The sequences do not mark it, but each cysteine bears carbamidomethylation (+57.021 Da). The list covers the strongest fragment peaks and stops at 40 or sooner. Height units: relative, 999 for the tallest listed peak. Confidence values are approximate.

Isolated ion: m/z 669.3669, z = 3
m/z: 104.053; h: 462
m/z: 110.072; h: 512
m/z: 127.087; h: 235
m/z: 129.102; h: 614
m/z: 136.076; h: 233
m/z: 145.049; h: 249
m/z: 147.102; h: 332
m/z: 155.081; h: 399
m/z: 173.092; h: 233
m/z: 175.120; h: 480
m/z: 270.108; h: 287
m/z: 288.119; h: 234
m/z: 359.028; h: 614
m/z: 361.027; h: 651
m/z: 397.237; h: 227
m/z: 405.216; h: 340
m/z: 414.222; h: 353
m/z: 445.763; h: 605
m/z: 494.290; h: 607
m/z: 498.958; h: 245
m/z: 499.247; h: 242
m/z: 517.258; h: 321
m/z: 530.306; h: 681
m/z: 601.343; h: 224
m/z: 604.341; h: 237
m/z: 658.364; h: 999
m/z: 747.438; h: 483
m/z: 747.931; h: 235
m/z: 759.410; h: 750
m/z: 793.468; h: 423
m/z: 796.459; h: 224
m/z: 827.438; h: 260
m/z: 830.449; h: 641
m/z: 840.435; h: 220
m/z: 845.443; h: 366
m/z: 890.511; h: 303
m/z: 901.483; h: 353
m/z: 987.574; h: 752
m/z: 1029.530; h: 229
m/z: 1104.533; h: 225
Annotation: 175.120 y1 | 793.468 y8 | 397.237 y8 2+ | 445.763 y9 2+ | 987.574 y10 | 494.290 y10 2+ | 747.438 y16 2+ | 173.092 b2 | 288.119 b3 | 155.081 b2-H2O | 270.108 b3-H2O
Peptide candidates:
1. ATDAGPPPVAAAPPPAAGKPPR	probable, 90%
PTMs: none
Molecular formula: C90H144N26O26
Calculated mass: 2005.0745 Da
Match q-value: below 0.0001
Protein match: Magnesium transporter MgtE intracellular domain-containing protein (CHLRE_07g337582v5, A0A2K3DKC8)
Precursor neutral mass: 2005.079 Da
Stretches of unproven order: A1-T2, A4-P6, P7-A12, P15-P21
Probable second peptide in the scan: RAGAVTSTTMGAAATGAGALNR (3+, m/z 669.02): 530.306 y5 | 601.343 y6 | 658.364 y7 | 759.410 y8 | 830.449 y9 | 845.443 b9 | 901.483 y10

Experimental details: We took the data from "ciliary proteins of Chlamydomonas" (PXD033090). The sample originates from Chlamydomonas reinhardtii. The proteins underwent trypsin digestion. Acquired on Q Exactive HF with HCD.